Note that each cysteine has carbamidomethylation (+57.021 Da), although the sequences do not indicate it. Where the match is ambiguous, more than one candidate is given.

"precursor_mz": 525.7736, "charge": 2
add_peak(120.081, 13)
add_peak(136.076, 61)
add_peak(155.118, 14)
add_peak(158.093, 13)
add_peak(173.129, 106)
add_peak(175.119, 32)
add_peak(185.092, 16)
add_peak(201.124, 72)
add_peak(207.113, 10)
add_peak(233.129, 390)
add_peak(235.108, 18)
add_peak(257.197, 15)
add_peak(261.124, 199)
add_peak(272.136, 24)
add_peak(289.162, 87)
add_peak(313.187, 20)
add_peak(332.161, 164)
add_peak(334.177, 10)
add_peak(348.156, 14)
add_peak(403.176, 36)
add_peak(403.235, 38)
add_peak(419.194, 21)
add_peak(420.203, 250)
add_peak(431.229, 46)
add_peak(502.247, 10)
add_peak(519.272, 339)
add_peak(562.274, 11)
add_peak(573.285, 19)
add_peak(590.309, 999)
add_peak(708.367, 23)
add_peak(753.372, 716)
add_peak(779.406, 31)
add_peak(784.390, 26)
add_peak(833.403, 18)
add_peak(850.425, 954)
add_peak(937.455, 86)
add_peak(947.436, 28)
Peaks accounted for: 175.12 = y1, 289.16 = y3, 420.20 = y4, 519.27 = y5, 590.31 = y6, 753.37 = y7, 850.43 = y8, 937.46 = y9, 201.12 = b2, 158.09 = y1-NH3, 272.14 = y3-NH3, 403.18 = y4-NH3, 502.25 = y5-NH3, 573.29 = y6-NH3, 833.40 = y8-NH3, 173.13 = a2, 185.09 = SP internal, 207.11 = YA-CO internal, 233.13 = PY-CO internal, 235.11 = YA internal, 261.12 = PY internal, 332.16 = PYA internal, 334.18 = YAV internal, 348.16 = SPY internal, 419.19 = SPYA internal, 431.23 = PYAV internal, 562.27 = PYAVM internal, 136.08 = Imm-Y
Likeliest peptide: LSPYAVMGGR - confident, 99%
Molecular formula: C46H75N13O13S | Calculated mass: 1049.5328 Da | Mass error: -0.1 ppm | Share of listed intensity explained: 96% | Cleavages seen: 8 of 9 | Protein match: Major facilitator superfamily (MFS) profile domain-containing protein (g.13611, A0A1B6EXG4)

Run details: Sample conditions: organism: Cuerna striata; material: spermatostyles (pooled from several males); extract: SDS-PAGE gel slice, in-gel tryptic digest; fraction: gel slice 3. enzyme=trypsin. Recorded on Orbitrap Fusion Lumos.